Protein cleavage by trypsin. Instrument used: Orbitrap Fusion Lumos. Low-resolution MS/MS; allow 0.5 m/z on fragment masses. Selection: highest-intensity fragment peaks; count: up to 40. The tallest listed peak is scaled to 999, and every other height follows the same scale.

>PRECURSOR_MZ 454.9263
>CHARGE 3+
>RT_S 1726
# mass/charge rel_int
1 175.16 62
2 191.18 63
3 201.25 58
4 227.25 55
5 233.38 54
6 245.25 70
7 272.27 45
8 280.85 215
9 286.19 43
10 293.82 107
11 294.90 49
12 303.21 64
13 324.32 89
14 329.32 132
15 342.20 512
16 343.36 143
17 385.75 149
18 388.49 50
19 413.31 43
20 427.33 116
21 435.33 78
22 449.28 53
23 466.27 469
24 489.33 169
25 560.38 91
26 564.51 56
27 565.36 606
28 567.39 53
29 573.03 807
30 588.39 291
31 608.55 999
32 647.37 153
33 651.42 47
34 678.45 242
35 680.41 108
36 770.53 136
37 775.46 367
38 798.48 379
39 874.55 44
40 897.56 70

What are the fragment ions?
m/z 175.16: y1 +R
m/z 303.21: y2 +Q
m/z 466.27: y3 +Y
m/z 565.36: y4 +V
m/z 678.45: y5 +L
m/z 775.46: y6 +P
m/z 388.49: y6(2+)
m/z 874.55: y7 +V
m/z 573.03: y9(2+) +NR
m/z 608.55: y10(2+) +A
m/z 489.33: b4
m/z 245.25: b4(2+)
m/z 588.39: b5 +V
m/z 798.48: b7 +PL
m/z 897.56: b8 +V
m/z 191.18: a2
m/z 560.38: a5
m/z 770.53: a7

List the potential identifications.
FANRVPLVYQR
Match confidence: very high
Other candidates: none close

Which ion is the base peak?
The ion at m/z 608.55 is y10(2+), corresponding to the last 10 residues (ANRVPLVYQR), charge 2+.